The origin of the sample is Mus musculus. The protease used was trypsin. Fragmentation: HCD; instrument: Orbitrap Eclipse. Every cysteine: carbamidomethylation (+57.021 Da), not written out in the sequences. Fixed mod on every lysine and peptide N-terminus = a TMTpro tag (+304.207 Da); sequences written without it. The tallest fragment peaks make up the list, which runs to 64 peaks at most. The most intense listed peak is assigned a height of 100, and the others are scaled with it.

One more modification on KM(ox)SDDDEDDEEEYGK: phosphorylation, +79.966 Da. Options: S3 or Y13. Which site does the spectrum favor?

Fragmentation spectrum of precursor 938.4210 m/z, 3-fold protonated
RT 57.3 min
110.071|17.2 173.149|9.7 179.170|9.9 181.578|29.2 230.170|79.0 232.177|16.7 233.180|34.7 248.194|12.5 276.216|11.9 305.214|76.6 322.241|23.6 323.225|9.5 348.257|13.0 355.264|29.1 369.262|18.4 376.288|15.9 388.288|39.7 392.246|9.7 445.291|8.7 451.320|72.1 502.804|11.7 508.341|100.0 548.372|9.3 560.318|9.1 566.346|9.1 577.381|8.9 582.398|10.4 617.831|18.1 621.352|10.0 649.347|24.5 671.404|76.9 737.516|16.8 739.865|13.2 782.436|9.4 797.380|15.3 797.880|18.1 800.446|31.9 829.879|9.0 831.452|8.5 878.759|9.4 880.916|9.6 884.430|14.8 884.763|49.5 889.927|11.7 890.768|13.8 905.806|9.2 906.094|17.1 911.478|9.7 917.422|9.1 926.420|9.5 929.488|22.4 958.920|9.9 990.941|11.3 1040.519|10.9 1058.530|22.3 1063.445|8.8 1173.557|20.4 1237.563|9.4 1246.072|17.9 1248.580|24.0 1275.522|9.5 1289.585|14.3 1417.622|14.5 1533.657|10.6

The modification is assigned to S3: KM(ox)S(ph)DDDEDDEEEYGK. The evidence from y(3) at 671.404, y(4) at 800.446 and y(5) at 929.488 fits S3 and not Y13.

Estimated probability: 99%
Ions assigned:
305.214  cleaved tag
369.262  b(1)++
451.320  y(1)
508.341  y(2)
671.404  y(3)
737.516  b(1)
782.436  y(4)-H2O
800.446  y(4)
911.478  y(5)-H2O
929.488  y(5)
1040.519  y(6)-H2O
1058.530  y(6)
1173.557  y(7)
1417.622  y(9)